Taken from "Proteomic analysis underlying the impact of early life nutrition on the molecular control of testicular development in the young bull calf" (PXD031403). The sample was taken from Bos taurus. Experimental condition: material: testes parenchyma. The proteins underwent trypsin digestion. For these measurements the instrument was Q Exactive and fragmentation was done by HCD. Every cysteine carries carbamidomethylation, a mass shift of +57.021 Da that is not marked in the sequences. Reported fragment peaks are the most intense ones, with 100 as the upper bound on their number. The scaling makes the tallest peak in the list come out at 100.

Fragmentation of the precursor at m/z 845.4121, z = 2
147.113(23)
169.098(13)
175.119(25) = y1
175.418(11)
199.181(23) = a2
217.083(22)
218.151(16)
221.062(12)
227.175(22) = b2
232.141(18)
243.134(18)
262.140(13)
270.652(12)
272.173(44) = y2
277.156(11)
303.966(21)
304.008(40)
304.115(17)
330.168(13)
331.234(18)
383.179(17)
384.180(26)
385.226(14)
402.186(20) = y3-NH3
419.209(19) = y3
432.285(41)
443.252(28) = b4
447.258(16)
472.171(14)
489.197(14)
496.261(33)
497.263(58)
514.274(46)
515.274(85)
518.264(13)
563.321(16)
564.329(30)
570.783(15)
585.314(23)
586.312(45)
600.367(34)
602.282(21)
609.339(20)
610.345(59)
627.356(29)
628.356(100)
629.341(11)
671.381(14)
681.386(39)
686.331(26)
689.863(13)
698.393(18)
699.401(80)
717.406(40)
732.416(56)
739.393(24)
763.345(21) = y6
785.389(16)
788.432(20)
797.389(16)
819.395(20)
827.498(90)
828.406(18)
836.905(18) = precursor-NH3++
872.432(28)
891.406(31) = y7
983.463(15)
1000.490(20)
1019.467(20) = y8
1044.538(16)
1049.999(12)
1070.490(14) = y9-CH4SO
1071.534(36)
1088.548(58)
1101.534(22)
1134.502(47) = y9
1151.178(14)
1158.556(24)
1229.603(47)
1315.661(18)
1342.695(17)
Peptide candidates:
1) LLSELDQQNTEM[Oxidation]PR, probability 90%
PTMs: oxidation on M12 | Calculated monoisotopic mass: 1688.8039 Da | Error: +3.4 ppm | Backbone bonds with an ion: 9 of 13 | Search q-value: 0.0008 | Protein match: Double-stranded RNA-binding protein Staufen homolog 1 (STAU1, A0AAA9S8L6) | Species: Bos taurus | Precursor neutral mass: 1688.810 Da | Order not fixed by the main ion series: S3-E4, N9-E11